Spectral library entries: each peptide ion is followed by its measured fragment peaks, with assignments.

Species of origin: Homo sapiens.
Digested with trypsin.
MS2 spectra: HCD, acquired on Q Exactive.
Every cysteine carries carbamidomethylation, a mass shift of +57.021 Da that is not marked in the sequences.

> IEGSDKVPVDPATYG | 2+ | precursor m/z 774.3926
136.076[999] imm(Y); 402.116[985]; 515.199[813]; 215.140[799] a2; 243.134[769] b2; 944.526[749]
729.381[578] b7; 129.103[556]; 744.416[496]; 260.198[489]; 239.103[453] y2; 943.525[420]
175.120[406]; 557.271[404]; 1092.537[379]; 147.113[373]; 757.396[359]; 1040.529[349] b10
252.134[312] int(PAT-H2O); 1088.583[303]; 242.151[301]; 101.072[301]; 237.124[296]; 265.119[285]
312.155[266] int(PVD); 120.081[257]; 270.146[252] int(PAT); 215.104[247]; 110.072[243]; 197.129[242]
102.056[233] imm(E); 217.083[232]; 169.098[216]; 508.243[213] y5; 187.108[211]; 251.151[208]
228.135[206]; 1304.661[202]; 1305.641[201] y13; 819.389[188] y8; 711.374[186] b7-H2O; 245.077[183]
756.378[183]; 168.139[181]; 1217.602[176]; 486.235[175]; 201.124[172]; 631.377[169]
150.128[167]; 340.152[166] y3; 178.054[165]; 373.281[163]; 630.311[160] b6; 244.164[158]
288.203[157]; 328.186[156]; 313.188[147]; 169.133[142]; 925.504[140] b9; 273.072[137]
130.087[136]; 285.146[136]; 100.113[135]; 259.093[132]
Estimated probability: 0.99